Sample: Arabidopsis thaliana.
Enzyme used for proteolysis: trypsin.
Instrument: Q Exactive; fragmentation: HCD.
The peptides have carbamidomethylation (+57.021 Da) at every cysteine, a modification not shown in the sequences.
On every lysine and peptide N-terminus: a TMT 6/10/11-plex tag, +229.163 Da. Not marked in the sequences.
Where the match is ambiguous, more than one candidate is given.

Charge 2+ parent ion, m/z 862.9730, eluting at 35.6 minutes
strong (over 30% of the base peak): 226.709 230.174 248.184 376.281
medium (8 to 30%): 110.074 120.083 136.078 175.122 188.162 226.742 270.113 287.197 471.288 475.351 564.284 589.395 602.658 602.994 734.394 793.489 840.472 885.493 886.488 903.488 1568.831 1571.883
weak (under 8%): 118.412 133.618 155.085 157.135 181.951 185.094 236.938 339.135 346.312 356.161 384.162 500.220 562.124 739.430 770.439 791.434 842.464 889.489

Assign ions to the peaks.
376.281,y1 +K
739.430,y4 +FSE
840.472,y5 +T
287.197,b1 +G
471.288,b3 +PS
770.439,b5 +IW
885.493,b6 +D
120.083,imm F
230.174,whole tag

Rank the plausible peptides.
1. GPSIWDTFSEK [firm]

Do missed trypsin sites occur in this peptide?
No missed sites.

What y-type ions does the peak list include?
y1, y4 and y5.